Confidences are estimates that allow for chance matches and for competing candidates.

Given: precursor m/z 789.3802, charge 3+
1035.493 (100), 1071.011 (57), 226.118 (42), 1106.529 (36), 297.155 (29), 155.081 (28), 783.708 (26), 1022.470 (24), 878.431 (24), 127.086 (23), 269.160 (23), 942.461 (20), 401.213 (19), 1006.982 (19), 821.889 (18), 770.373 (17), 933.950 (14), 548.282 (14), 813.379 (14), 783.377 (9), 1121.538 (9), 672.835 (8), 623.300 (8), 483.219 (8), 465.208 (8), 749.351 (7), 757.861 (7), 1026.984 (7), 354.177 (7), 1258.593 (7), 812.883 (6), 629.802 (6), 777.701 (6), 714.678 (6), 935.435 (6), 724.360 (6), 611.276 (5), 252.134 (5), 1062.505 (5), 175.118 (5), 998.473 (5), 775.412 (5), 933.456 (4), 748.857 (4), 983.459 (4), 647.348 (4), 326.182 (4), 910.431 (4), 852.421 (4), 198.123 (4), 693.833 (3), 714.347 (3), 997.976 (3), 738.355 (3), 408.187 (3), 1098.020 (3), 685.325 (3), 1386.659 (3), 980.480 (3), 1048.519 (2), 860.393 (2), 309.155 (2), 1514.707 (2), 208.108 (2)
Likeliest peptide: GPAAGEQLQQQHVSC[Carbamidomethyl]QVFPER 0.99
Molecular formula: C100H156N32O33S; Monoisotopic mass: 2365.1233 Da; Mass error: -1.9 ppm; Share of listed intensity explained: 96%
Fragment ions:
127.086,a2
155.081,b2
175.118,y1
198.123,a3
208.108,b3-H2O
226.118,b3
269.160,a4
297.155,b4
326.182,a5
354.177,b5
401.213,y3
465.208,b6-H2O
483.219,b6
548.282,y4
611.276,b7
623.300,b12(2+)
629.802,y10(2+)
647.348,y5
672.835,b13(2+)
693.833,y11(2+)
714.347,y18(3+)
714.678,y18(3+) M+1
724.360,b8
748.857,y12-H2O(2+)
749.351,y12-NH3(2+)
757.861,y12(2+)
770.373,y20(3+)
775.412,y6
783.377,precursor-H2O(3+)
783.708,precursor-NH3(3+)
812.883,y13-H2O(2+)
813.379,y13-NH3(2+)
821.889,y13(2+)
852.421,b9
860.393,b16(2+)
878.431,y14(2+)
933.456,y15-H2O(2+)
933.950,y15-NH3(2+)
935.435,y7
942.461,y15(2+)
980.480,b10
983.459,b18(2+)
997.976,y16-H2O(2+)
998.473,y16-NH3(2+)
1006.982,y16(2+)
1022.470,y8
1026.984,y17-NH3(2+)
1035.493,y17(2+)
1062.505,y18-NH3(2+)
1071.011,y18(2+)
1098.020,y19-NH3(2+)
1106.529,y19(2+)
1121.538,y9
1258.593,y10
1386.659,y11
1514.707,y12

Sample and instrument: Sample conditions: run type: standard. Fragmentation method: HCD. Sample: chemically synthesised peptides.